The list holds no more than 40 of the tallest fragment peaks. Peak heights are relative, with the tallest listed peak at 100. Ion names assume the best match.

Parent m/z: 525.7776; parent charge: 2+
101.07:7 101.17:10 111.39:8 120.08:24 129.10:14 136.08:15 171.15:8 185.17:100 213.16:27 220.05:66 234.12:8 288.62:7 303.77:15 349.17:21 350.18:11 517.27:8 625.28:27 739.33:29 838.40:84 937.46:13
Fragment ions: 185.17 (a2); 838.40 (y7); 739.33 (y6); 213.16 (b2); 625.28 (y5); 120.08 (imm(F)); 349.17 (y3); 129.10 (y1-18); 937.46 (y8)
Matches:
#1 LVVNFESDK - 0.99
Modified residues: none; Calculated monoisotopic mass: 1049.5393 Da; Backbone bonds with an ion: 5 of 8; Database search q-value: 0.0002; Protein's organism: Homo sapiens; Measured neutral mass: 1049.541 Da; Order not shown by the fragments: F5-E6, S7-K9

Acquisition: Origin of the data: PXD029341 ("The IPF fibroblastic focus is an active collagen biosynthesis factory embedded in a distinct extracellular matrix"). Material from Homo sapiens was analysed. Sample conditions: material: lung tissue, laser capture microdissected; clinical group: idiopathic pulmonary fibrosis. Proteolysis was carried out with trypsin. Fragment spectra were generated by HCD and measured on Q Exactive HF.